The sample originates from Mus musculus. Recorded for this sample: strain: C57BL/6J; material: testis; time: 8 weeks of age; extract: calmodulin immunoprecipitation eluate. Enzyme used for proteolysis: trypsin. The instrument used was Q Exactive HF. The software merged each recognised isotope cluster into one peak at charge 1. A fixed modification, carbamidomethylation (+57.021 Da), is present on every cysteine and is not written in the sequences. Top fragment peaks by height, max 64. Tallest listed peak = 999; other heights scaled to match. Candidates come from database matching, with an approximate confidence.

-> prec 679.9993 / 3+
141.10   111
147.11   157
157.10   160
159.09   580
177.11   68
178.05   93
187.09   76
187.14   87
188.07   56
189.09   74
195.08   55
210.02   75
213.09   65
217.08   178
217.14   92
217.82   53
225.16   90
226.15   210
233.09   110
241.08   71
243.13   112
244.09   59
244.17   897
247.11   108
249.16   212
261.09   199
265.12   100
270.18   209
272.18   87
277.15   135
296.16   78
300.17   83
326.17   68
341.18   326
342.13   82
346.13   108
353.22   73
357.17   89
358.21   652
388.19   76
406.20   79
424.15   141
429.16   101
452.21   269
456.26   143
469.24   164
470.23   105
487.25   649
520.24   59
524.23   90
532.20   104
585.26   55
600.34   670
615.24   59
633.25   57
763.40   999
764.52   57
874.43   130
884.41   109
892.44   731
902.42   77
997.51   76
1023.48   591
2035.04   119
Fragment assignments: 763.40 -> y6, 244.17 -> y2, 892.44 -> y7, 600.34 -> y5, 358.21 -> y3, 487.25 -> y4, 1023.48 -> y8, 159.09 -> immonium W, 341.18 -> y3-NH3, 249.16 -> YL-CO internal, 226.15 -> y2-H2O, 270.18 -> b3, 261.09 -> ME internal, 217.08 -> SE internal, 469.24 -> y4-H2O, 157.10 -> b2, 147.11 -> y1, 456.26 -> b4, 424.15 -> MEY internal, 277.15 -> YL internal, 874.43 -> y7-H2O, 243.13 -> LE internal, 233.09 -> ME-CO internal, 884.41 -> b8-H2O, 346.13 -> SEE internal, 470.23 -> y4-NH3, 532.20 -> WSEE internal, 357.17 -> LEN internal, 272.18 -> IW-CO internal, 300.17 -> IW internal, 902.42 -> b8, 997.51 -> b9-H2O, 189.09 -> SE-CO internal, 520.24 -> YLEN internal, 244.09 -> EN internal
Top candidate: GVIWSEETLMEYLENPK
Assignment confidence: firm
Competing matches: none
PTMs: none | Formula: C92H140N20O30S | Error: -0.2 ppm | Explained intensity: 79% | Bond coverage: 12 of 16 | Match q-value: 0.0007 | Organism: Mus musculus | Measured neutral mass: 2036.976 Da | Order not shown by the fragments: G1-V2, S5-T8